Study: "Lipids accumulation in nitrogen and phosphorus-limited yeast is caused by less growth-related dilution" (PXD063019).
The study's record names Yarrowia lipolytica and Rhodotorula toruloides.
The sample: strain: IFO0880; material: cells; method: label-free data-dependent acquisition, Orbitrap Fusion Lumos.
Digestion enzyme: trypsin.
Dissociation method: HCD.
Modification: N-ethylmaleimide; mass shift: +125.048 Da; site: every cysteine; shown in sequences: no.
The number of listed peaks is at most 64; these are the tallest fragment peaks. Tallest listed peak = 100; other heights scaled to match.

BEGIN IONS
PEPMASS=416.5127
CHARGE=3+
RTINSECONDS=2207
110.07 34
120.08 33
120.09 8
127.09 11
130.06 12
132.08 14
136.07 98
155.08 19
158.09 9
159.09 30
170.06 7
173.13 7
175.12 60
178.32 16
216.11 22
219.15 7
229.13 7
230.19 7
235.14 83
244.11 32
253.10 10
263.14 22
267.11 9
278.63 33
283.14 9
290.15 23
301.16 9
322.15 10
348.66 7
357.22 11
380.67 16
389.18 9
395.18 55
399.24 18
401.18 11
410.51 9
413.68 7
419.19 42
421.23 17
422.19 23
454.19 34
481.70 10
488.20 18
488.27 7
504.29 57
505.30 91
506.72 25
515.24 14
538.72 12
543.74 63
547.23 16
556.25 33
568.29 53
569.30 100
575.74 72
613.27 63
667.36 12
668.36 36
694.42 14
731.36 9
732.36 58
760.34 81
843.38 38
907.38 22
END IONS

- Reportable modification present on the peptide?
  Yes, the peptide carries oxidation on M4.

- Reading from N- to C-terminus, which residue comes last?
  Arginine (R).

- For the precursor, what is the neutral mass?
  The m/z less the proton mass (1.00728), all multiplied by 3, is 1246.516 Da.

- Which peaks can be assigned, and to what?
  Imm-H 110.07; Imm-F 120.08; a(2) 127.09; b(2) 155.08; y(1)-NH3 158.09; Imm-W 159.09; y(1) 175.12; y(4)^2+ 278.63; y(2) 290.15; y(6)^2+ 380.67; precursor-CH4SO^3+ 395.18; y(3)-H2O 401.18; precursor-H2O^3+ 410.51; y(3) 419.19; y(7)-CH4SO^2+ 422.19; y(7)^2+ 454.19; b(4) 488.20; y(8)-CH4SO^2+ 515.24; y(8)-NH3^2+ 538.72; y(9)-CH4SO^2+ 543.74; y(8)^2+ 547.23; y(4) 556.25; y(9)^2+ 575.74; y(5) 613.27; y(6) 760.34; y(7)-CH4SO 843.38; y(7) 907.38

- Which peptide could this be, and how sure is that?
  PGWM[Oxidation]FGHEDR [firm]

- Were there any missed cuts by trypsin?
  There are none.